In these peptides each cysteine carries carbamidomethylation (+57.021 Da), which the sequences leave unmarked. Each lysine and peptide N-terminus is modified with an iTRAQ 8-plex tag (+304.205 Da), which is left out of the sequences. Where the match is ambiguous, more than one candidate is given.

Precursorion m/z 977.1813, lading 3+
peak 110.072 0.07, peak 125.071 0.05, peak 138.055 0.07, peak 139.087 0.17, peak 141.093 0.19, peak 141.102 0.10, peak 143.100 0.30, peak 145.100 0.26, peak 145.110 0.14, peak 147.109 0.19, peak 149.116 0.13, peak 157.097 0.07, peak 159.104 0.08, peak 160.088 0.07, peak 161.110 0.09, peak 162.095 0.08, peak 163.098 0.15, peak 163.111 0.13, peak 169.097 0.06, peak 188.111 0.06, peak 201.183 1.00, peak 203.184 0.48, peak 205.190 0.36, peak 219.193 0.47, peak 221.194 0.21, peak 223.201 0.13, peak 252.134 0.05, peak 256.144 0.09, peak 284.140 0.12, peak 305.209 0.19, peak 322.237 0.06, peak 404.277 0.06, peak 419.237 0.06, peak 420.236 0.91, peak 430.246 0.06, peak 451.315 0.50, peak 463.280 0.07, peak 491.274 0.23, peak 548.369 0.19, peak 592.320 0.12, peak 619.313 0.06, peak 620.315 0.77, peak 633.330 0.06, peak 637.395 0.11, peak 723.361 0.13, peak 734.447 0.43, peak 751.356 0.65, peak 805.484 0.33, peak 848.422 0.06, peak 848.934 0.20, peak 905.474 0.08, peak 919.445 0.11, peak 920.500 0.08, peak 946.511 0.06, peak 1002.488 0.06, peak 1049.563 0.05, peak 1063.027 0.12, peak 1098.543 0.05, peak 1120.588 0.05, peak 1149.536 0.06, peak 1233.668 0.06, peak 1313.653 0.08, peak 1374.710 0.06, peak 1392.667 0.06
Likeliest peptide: DAEMPATEKDLAEDAPWK, 99%
Mods: only the fixed ones | Elemental formula: C108[13C]21H205N30[15N]3O41S | Monoisotopic mass: 2928.5307 Da | Cleavages seen: 13 of 17 | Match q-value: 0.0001 | Protein match: Filamin-A (FLNA, P21333) | Organism: Homo sapiens
Explained peaks:
* 451.315 = y1
* 637.395 = y2
* 734.447 = y3
* 805.484 = y4
* 920.500 = y5
* 1120.588 = y7
* 1233.668 = y8
* 420.236 = b1
* 491.274 = b2
* 620.315 = b3
* 751.356 = b4
* 919.445 = b6
* 1149.536 = b8
* 848.934 = b10²⁺
* 905.474 = b11²⁺
* 1063.027 = b14²⁺
* 1098.543 = b15²⁺
* 946.511 = y11-H2O²⁺
* 1002.488 = b7-H2O
* 463.280 = a2
* 592.320 = a3
* 723.361 = a4
* 141.102 = int. PA-CO
* 169.097 = int. PA
* 256.144 = int. PW-CO
* 284.140 = int. PW
* 305.209 = intact tag

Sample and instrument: Taxon: Homo sapiens. Experimental condition: material: uterosacral ligament connective tissue. The sample was digested using trypsin. The experiment used Q Exactive as its mass spectrometer.